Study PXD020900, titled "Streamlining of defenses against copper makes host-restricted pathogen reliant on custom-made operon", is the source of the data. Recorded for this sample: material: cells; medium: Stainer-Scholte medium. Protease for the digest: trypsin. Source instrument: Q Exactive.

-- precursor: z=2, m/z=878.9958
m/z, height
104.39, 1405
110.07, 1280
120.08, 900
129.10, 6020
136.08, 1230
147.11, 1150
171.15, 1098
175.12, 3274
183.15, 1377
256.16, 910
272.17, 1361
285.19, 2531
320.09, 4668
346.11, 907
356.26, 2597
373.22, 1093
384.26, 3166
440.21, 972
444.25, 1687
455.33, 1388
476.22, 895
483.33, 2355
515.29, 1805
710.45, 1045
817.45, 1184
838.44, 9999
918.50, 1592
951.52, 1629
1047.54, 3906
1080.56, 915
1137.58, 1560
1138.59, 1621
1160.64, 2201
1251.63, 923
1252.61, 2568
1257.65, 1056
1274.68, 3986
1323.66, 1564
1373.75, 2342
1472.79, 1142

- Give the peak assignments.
  175.12 = y1+ +R, 817.45 = y7+, 918.50 = y8+ +T, 1047.54 = y9+ +E, 1160.64 = y10+ +I, 1274.68 = y11+ +N, 1373.75 = y12+ +V, 1472.79 = y13+ +V, 285.19 = b3+ +KGV, 384.26 = b4+ +V, 483.33 = b5+ +V, 710.45 = b7+ +NI, 1257.65 = y11-NH3+, 356.26 = a4+, 455.33 = a5+, 256.16 = GVV internal

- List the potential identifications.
  1) KGVVVNIETTVNSIQR (confidence 0.99)